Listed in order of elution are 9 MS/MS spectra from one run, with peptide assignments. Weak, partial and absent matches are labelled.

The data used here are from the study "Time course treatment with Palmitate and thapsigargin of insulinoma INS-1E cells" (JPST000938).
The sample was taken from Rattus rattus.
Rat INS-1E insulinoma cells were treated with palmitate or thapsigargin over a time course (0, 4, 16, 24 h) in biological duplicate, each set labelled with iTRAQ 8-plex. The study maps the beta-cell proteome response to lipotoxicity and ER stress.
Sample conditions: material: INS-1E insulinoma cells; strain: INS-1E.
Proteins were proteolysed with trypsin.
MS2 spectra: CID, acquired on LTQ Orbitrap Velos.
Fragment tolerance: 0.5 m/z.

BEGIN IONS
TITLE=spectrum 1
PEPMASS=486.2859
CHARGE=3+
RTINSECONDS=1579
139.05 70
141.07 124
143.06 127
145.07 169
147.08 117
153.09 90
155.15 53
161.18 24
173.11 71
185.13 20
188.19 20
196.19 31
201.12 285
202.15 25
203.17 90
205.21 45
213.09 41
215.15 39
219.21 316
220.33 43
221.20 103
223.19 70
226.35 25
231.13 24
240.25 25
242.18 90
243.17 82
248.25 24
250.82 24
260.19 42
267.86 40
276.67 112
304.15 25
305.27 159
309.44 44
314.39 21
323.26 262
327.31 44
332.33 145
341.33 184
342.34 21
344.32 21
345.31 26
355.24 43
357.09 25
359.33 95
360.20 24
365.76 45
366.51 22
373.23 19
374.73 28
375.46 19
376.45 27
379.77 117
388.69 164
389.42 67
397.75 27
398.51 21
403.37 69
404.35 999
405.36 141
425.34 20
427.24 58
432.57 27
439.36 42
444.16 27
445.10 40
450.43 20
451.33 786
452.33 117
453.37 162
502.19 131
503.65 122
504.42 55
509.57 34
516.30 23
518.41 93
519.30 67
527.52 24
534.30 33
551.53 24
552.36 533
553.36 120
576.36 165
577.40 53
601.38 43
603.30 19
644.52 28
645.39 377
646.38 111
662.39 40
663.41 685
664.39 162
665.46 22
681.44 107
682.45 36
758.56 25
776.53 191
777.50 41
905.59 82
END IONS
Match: [iTRAQ8plex]-VN[Deamidated]GSLETK[iTRAQ8plex] [95%]
Formula: C49[13C]14H109N15[15N]2O21; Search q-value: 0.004
Peaks accounted for:
323.26 → b4-H2O 2+
332.33 → b4 2+
341.33 → y3 2+
379.77 → b5-H2O 2+
388.69 → b5 2+ or y4-H2O 2+
397.75 → y4 2+
404.35 → b1
405.36 → b1 isotope
451.33 → y1
452.33 → y1 isotope
453.37 → b6 2+
518.41 → y7-H2O 2+
552.36 → y2
553.36 → y2 isotope
576.36 → b3
577.40 → b3 isotope
645.39 → b4-H2O
646.38 → b4-H2O isotope
663.41 → b4
681.44 → y3
682.45 → y3 isotope
776.53 → b5
905.59 → b6

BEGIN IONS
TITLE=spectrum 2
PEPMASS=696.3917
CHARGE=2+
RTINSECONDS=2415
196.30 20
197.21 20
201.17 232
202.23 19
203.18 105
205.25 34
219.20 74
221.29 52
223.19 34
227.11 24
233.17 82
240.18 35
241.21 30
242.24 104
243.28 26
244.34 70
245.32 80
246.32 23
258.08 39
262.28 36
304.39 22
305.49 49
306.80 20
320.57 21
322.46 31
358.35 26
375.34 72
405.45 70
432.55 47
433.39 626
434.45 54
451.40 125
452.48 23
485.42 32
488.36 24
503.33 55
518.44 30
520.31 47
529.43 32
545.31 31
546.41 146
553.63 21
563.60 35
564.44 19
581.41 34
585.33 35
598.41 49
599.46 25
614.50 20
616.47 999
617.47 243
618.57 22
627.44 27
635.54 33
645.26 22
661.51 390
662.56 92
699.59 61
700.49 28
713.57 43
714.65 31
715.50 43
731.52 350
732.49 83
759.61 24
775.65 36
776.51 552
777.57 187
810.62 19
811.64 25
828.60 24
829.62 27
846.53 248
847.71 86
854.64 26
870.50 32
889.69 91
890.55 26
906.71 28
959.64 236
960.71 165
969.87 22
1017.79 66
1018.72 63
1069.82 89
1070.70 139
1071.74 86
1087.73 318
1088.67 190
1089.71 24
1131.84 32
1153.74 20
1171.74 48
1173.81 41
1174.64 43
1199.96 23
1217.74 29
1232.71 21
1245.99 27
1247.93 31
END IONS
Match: [iTRAQ8plex]-QIN[Deamidated]DIQLSR [99%]
Formula: C52[13C]7H102N17[15N]O20; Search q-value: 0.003
Peaks accounted for:
245.32 → y2-NH3
262.28 → y2
358.35 → y3-NH3
375.34 → y3
405.45 → a1
433.39 → b1
434.45 → b1 isotope
485.42 → y4-H2O
503.33 → y4
518.44 → a2
529.43 → b2-NH3
546.41 → b2
598.41 → y5-H2O
616.47 → y5
617.47 → y5 isotope
661.51 → b3
662.56 → b3 isotope
713.57 → y6-H2O
731.52 → y6
732.49 → y6 isotope
776.51 → b4
777.57 → b4 isotope
828.60 → y7-H2O
846.53 → y7
847.71 → y7 isotope
889.69 → b5
890.55 → b5 isotope
959.64 → y8
960.71 → y8 isotope
1017.79 → b6
1217.74 → b8

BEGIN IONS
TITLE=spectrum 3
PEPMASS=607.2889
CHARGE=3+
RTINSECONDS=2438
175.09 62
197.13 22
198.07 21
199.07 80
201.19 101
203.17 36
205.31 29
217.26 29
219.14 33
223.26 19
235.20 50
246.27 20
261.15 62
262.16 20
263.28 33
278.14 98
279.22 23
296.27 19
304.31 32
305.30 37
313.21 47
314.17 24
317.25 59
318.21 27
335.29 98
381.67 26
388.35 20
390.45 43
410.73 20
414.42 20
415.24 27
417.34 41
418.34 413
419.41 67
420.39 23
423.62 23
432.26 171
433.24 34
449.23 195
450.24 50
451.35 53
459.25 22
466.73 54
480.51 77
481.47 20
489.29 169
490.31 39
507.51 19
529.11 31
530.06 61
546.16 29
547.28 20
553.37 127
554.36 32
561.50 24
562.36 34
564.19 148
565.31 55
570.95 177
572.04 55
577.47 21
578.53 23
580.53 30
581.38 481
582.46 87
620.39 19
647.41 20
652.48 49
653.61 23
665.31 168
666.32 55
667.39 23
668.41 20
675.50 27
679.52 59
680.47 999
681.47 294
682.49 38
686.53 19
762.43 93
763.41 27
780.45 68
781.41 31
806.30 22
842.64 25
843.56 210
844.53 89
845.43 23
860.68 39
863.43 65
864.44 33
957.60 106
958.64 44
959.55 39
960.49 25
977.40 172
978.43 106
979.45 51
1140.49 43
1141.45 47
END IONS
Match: [iTRAQ8plex]-LYVYNT[Dehydrated]DTDNC[Carbamidomethyl]R [60%]; alternatively [iTRAQ8plex]-LYVYNTD[Dehydrated]TDNC[Carbamidomethyl]R [30%]
Positional isomers that this scan does not fully resolve.
Peaks accounted for, taking the likeliest candidate:
175.09 → y1
335.29 → y2
418.34 → b1
419.41 → b1 isotope
432.26 → y7 2+
449.23 → y3
450.24 → y3 isotope
489.29 → y8 2+
553.37 → a2
564.19 → y4
565.31 → y4 isotope
570.95 → y9 2+
581.38 → b2
582.46 → b2 isotope
652.48 → a3
665.31 → y5
666.32 → y5 isotope
680.47 → b3
681.47 → b3 isotope
843.56 → b4
844.53 → b4 isotope
863.43 → y7
864.44 → y7 isotope
957.60 → b5
958.64 → b5 isotope
977.40 → y8
978.43 → y8 isotope
1140.49 → y9

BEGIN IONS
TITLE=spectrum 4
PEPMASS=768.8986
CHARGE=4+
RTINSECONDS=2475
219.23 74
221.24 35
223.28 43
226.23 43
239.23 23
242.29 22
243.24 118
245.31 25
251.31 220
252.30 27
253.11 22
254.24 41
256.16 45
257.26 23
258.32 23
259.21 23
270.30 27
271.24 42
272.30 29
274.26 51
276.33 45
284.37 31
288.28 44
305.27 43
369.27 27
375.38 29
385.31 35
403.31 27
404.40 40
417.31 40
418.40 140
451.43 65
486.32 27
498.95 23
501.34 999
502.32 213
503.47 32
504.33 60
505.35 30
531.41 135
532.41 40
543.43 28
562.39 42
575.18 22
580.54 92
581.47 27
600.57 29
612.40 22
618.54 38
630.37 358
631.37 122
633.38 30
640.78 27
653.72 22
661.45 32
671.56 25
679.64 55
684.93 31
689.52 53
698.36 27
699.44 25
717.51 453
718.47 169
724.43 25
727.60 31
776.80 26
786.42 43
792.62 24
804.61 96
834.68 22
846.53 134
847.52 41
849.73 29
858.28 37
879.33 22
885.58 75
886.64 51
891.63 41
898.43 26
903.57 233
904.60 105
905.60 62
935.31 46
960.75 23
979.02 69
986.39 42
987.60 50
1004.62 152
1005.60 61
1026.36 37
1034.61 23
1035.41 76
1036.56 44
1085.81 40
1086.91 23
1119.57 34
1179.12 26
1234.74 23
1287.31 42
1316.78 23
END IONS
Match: [iTRAQ8plex]-IISAN[Deamidated]GC[Carbamidomethyl]K[iTRAQ8plex]VDNSSLTGESEPQTR [98%]
Formula: C113[13C]14H214N36[15N]2O47S; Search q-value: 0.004
Peaks accounted for:
251.31 → y4 2+
276.33 → y2
404.40 → y3
418.40 → b1
501.34 → y4
502.32 → y4 isotope
531.41 → b2
532.41 → b2 isotope
600.57 → b3-H2O
612.40 → y5-H2O
618.54 → b3
630.37 → y5
631.37 → y5 isotope
671.56 → b4-H2O
689.52 → b4
717.51 → y6
718.47 → y6 isotope
804.61 → b5
846.53 → y7
847.52 → y7 isotope
891.63 → b11 2+
903.57 → y8
904.60 → y8 isotope
987.60 → y9-NH3
1004.62 → y9
1005.60 → y9 isotope

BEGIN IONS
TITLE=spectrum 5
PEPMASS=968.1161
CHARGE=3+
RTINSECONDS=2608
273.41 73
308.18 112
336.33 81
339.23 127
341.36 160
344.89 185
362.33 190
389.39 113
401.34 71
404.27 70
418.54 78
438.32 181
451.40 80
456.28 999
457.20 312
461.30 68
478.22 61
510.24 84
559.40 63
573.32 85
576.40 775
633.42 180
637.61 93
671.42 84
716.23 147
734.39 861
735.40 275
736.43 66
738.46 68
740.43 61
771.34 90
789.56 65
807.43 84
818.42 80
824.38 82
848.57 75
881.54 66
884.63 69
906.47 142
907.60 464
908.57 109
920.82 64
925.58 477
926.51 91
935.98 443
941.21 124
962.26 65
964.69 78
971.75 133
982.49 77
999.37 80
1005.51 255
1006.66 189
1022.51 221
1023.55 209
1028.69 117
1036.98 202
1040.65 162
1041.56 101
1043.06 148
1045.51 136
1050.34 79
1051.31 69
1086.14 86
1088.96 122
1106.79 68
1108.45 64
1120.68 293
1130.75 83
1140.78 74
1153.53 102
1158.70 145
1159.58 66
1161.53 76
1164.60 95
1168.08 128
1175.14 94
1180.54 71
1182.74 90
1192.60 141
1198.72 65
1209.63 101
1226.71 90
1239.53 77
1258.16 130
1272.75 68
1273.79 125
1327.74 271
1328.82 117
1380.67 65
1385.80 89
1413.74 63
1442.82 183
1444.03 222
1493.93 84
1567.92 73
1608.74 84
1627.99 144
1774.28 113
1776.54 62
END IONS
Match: [iTRAQ8plex]-RDSFDDRGPS[Phospho]LNPVLDYDHGSR [90%]
Formula: C113[13C]7H185N37[15N]O44P
Peaks accounted for:
438.32 → y4-H2O
456.28 → y4
457.20 → y4 isotope
461.30 → b1
559.40 → b2-NH3
576.40 → b2
734.39 → y6
735.40 → y6 isotope
907.60 → b5-H2O
908.57 → b5-H2O isotope
925.58 → b5
926.51 → b5 isotope
1022.51 → b6-H2O
1040.65 → b6
1041.56 → b6 isotope
1120.68 → y19 2+
1158.70 → y10
1159.58 → y10 isotope
1175.14 → b18-H3PO4 2+
1272.75 → y11
1385.80 → y12

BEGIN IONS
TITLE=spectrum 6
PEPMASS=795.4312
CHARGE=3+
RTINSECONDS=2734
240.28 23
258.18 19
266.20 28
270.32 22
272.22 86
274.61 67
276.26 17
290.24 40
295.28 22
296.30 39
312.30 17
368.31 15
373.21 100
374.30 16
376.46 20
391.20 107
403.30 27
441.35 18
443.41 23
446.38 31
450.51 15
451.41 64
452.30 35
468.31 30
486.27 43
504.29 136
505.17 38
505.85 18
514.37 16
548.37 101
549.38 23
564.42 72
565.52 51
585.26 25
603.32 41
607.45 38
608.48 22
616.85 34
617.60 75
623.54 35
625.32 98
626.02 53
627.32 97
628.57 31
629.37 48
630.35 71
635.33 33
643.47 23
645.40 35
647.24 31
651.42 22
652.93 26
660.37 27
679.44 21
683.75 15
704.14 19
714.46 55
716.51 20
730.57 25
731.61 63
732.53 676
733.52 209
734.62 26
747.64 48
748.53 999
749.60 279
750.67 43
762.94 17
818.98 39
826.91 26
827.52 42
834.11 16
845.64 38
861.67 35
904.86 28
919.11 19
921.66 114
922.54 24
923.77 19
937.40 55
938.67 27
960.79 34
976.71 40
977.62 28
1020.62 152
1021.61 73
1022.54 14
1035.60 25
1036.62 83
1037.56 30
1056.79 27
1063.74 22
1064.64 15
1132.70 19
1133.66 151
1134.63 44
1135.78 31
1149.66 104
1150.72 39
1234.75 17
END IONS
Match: [iTRAQ8plex]-M[Oxidation]GPDTVVITSSDLP[Oxidation]SPK[iTRAQ8plex] [55%]; alternatively [iTRAQ8plex]-M[Oxidation]GPDTVVITSSDLPSP[Oxidation]K[iTRAQ8plex] [10%]; alternatively none of these [35%]
Positional isomers that this scan does not fully resolve.
Peaks accounted for, taking the likeliest candidate:
451.41 → y1
548.37 → y2
549.38 → y2 isotope
732.53 → y11 2+
748.53 → y4
749.60 → y4 isotope
818.98 → b13 2+
861.67 → y5
921.66 → b6
922.54 → b6 isotope
938.67 → y15 2+
976.71 → y6
977.62 → y6 isotope
1020.62 → b7
1021.61 → b7 isotope
1063.74 → y7
1064.64 → y7 isotope
1133.66 → b8
1134.63 → b8 isotope
1234.75 → b9

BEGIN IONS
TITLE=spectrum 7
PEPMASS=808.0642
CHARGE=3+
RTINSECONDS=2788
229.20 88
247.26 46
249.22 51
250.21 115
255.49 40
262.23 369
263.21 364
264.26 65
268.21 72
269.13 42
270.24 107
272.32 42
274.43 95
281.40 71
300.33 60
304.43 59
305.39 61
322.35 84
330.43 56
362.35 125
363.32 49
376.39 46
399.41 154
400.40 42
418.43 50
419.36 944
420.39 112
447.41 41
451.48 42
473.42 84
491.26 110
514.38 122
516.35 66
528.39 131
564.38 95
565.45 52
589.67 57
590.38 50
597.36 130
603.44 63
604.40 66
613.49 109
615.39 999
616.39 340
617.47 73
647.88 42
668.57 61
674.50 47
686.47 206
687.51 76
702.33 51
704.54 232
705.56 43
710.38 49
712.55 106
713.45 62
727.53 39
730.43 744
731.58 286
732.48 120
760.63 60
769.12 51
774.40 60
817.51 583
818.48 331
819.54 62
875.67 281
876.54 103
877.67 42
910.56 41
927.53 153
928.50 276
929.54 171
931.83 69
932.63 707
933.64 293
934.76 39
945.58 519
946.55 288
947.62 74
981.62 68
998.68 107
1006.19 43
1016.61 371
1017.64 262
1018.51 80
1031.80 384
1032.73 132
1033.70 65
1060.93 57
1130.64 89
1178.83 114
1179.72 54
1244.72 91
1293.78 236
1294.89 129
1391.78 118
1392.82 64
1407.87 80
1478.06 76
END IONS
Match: [iTRAQ8plex]-NPSTVEVFDLAQSN[Deamidated]SEHSR [98%]
Formula: C95[13C]7H160N29[15N]O38; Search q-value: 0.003
Peaks accounted for:
262.23 → y2
399.41 → y3
400.40 → y3 isotope
419.36 → b1
420.39 → b1 isotope
473.42 → y8 2+
516.35 → b2
528.39 → y4
597.36 → y5-H2O
603.44 → b3
615.39 → y5
616.39 → y5 isotope
686.47 → b4-H2O
704.54 → b4
705.56 → b4 isotope
730.43 → y6
731.58 → y6 isotope
817.51 → y7
818.48 → y7 isotope
910.56 → y16 2+
927.53 → y8-H2O
928.50 → y8-NH3
929.54 → y8-NH3 isotope
932.63 → b6
933.64 → b6 isotope
945.58 → y8
946.55 → y8 isotope
1016.61 → y9
1017.64 → y9 isotope
1031.80 → b7
1032.73 → b7 isotope
1178.83 → b8
1179.72 → b8 isotope
1244.72 → y11
1293.78 → b9
1294.89 → b9 isotope
1391.78 → y12
1392.82 → y12 isotope
1478.06 → b11

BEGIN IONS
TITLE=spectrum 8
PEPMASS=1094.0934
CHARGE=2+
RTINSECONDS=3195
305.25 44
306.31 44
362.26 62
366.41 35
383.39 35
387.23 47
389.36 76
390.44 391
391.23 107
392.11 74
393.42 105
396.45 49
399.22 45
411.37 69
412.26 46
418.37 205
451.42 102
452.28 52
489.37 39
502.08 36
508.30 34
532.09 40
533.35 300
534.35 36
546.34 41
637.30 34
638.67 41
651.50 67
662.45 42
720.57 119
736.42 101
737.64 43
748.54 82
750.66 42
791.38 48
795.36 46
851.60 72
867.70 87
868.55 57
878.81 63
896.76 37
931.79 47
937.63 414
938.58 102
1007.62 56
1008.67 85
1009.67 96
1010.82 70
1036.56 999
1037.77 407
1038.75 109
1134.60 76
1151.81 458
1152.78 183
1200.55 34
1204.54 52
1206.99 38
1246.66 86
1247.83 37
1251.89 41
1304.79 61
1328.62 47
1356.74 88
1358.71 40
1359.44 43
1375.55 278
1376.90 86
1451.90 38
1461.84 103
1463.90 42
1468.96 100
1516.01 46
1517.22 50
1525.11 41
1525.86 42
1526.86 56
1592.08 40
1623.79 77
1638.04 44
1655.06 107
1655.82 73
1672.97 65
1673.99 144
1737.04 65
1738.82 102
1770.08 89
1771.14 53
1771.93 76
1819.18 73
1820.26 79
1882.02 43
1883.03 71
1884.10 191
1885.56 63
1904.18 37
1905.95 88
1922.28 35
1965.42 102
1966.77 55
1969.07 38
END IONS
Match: [iTRAQ8plex]-LDEGW[Dioxidation]VPLETM[Oxidation]IK[iTRAQ8plex] [90%]
Formula: C84[13C]14H159N21[15N]2O30S; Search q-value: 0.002
Peaks accounted for:
390.44 → a1
418.37 → b1
451.42 → y1
533.35 → b2
534.35 → b2 isotope
662.45 → b3
937.63 → b5
938.58 → b5 isotope
1008.67 → a6
1036.56 → b6
1151.81 → y7
1152.78 → y7 isotope
1246.66 → b8
1247.83 → b8 isotope
1451.90 → y9-NH3
1468.96 → y9
1623.79 → b11
1638.04 → y11-NH3
1655.06 → y11
1737.04 → b12
1770.08 → y12
1771.14 → y12 isotope

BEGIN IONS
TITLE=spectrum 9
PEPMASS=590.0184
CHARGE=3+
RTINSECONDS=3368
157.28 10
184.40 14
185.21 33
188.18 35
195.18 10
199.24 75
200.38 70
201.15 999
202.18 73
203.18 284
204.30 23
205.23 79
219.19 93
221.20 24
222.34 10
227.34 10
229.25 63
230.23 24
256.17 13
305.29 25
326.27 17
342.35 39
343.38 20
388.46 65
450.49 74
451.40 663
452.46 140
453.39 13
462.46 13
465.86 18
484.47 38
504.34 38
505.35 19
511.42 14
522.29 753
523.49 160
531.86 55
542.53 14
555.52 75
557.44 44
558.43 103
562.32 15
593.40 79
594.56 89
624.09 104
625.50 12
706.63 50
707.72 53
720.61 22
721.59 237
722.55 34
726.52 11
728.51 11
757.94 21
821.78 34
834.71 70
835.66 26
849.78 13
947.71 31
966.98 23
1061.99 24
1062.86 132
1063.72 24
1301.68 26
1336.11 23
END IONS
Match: [iTRAQ8plex]-D[Dehydrated]GVYILDLAAK[iTRAQ8plex] [90%]
Formula: C68[13C]14H134N18[15N]2O22; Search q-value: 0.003
Peaks accounted for:
451.40 → y1
452.46 → y1 isotope
522.29 → y2
523.49 → y2 isotope
531.86 → b7 2+
558.43 → b3
593.40 → y3
624.09 → b9 2+
706.63 → y4
721.59 → b4
722.55 → b4 isotope
821.78 → y5
834.71 → b5
835.66 → b5 isotope
947.71 → b6
1062.86 → b7
1063.72 → b7 isotope